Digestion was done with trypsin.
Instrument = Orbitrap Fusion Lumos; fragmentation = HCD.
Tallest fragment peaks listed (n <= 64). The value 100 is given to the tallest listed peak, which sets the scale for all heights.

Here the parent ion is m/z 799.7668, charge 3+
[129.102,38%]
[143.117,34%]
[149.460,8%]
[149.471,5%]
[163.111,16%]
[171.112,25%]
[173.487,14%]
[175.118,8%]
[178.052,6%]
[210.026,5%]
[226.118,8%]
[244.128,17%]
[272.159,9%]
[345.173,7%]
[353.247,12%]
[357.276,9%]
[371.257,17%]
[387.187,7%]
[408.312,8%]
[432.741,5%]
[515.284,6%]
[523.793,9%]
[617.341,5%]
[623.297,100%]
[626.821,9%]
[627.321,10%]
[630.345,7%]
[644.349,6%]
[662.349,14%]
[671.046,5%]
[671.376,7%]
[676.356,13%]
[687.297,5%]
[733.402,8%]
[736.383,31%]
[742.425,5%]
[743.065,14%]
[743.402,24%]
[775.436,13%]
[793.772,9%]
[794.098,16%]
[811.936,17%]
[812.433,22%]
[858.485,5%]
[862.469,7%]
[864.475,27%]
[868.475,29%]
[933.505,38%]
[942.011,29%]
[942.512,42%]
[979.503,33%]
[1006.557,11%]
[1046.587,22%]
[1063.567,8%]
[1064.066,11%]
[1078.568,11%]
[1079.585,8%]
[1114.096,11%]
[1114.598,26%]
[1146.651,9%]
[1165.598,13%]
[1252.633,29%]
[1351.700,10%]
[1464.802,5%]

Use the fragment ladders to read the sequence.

Precursor m/z 799.7668 at 3+ works out to 2396.279 Da neutral mass.

The y-ion series, read from the C-terminus, with a start of 19.018 (water plus a proton):
y1 175.118: +156.100 = R
y? 623.297: +448.179 = a gap of unknown composition
y? 736.383: +113.086 = L/I
y? 864.475: +128.092 = K
y? 979.503: +115.028 = D
y? 1078.568: +99.065 = V
y? 1165.598: +87.030 = S
y? 1252.633: +87.035 = S
y? 1351.700: +99.067 = V
y? 1464.802: +113.102 = L/I
Interval from the last y ion to the full peptide (MH+): 932.48 = a gap of unknown composition

For the b series, read from the N-terminus and start from a proton (1.007):
b2 171.112: +170.105 = a gap that could be A + V, or G + L/I
b3 272.159: +101.047 = T
b4 387.187: +115.028 = D
b5 515.284: +128.097 = K
b6 662.349: +147.065 = F
b7 775.436: +113.087 = L/I
b8 862.469: +87.033 = S
b9 933.505: +71.036 = A
b10 1046.587: +113.082 = L/I

Reading, N- to C-terminus: [gap 170.105]TDKFLSALVSSVDKL[gap 448.179]R (unresolved stretches are given as masses). Each L may be isoleucine.

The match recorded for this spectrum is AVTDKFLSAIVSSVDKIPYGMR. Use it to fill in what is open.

AV accounts for the 170.105 gap (calc. 170.106).
PYGM accounts for the 448.179 gap (calc. 448.178).
Whole peptide: calculated 2396.277 Da, measured 2396.279.

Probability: 99%
Annotated peaks:
143.12,a(2)+
171.11,b(2)+
175.12,y(1)+
244.13,internal DK
272.16,b(3)+
387.19,b(4)+
432.74,y(7)++
515.28,b(5)+
523.79,b(10)++
623.30,y(5)+
626.82,y(11)++
627.32,y(11)++ isotope
644.35,b(6)-H2O+
662.35,b(6)+
676.36,y(12)++
736.38,y(6)+
743.07,y(20)+++
743.40,y(20)+++ isotope
775.44,b(7)+
793.77,p-H2O+++
794.10,p-NH3+++
811.94,y(15)++
812.43,y(15)++ isotope
862.47,b(8)+
864.48,y(7)+
868.48,y(16)++
933.51,b(9)+
942.01,y(17)++
942.51,y(17)++ isotope
979.50,y(8)+
1046.59,b(10)+
1063.57,y(19)++
1064.07,y(19)++ isotope
1078.57,y(9)+
1114.10,y(20)++
1114.60,y(20)++ isotope
1165.60,y(10)+
1252.63,y(11)+
1351.70,y(12)+
1464.80,y(13)+